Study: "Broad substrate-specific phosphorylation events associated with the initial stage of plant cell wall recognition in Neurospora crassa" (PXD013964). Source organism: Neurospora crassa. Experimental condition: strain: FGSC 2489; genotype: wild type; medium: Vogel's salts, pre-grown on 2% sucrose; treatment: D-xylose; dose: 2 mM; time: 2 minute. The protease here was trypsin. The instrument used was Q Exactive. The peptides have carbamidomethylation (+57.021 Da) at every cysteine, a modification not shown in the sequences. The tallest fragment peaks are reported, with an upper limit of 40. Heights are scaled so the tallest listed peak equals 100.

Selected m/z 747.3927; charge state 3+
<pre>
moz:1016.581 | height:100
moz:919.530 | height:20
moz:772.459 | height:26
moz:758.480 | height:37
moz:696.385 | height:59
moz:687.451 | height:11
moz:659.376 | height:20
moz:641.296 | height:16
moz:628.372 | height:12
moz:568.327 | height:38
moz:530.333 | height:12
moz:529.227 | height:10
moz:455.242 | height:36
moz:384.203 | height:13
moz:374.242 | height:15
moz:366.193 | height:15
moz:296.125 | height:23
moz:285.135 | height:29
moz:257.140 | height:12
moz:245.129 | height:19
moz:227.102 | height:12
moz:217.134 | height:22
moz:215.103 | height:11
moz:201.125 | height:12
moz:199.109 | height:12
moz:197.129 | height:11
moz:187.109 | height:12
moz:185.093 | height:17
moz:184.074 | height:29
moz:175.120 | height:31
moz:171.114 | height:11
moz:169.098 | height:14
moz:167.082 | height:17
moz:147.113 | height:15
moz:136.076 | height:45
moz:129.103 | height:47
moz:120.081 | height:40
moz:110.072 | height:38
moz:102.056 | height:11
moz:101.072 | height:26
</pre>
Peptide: HFVALQPSESQPFIEEIIR (0.99)
PTMs: none
Error: -3.3 ppm
Cleavages seen: 11 of 18
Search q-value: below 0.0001
From protein: Exportin-1 (NCU01820, Q7RWC2)
Precursor neutral mass: 2239.156 Da
Fragment matches:
* 1016.581 = y8
* 696.385 = b6
* 120.081 = imm. F
* 110.072 = imm. H
* 568.327 = b5
* 455.242 = b4
* 175.120 = y1
* 285.135 = b2
* 772.459 = y6
* 101.072 = imm. Q
* 217.134 = int(PF-28)
* 659.376 = y5
* 919.530 = y7
* 245.129 = int(PF)
* 167.082 = int(PS-18)
* 185.093 = int(PS)
* 366.193 = b3-18
* 384.203 = b3
* 530.333 = y4
* 257.140 = a2
* 102.056 = imm. E
* 171.114 = int(VA)
* 529.227 = int(PSESQ)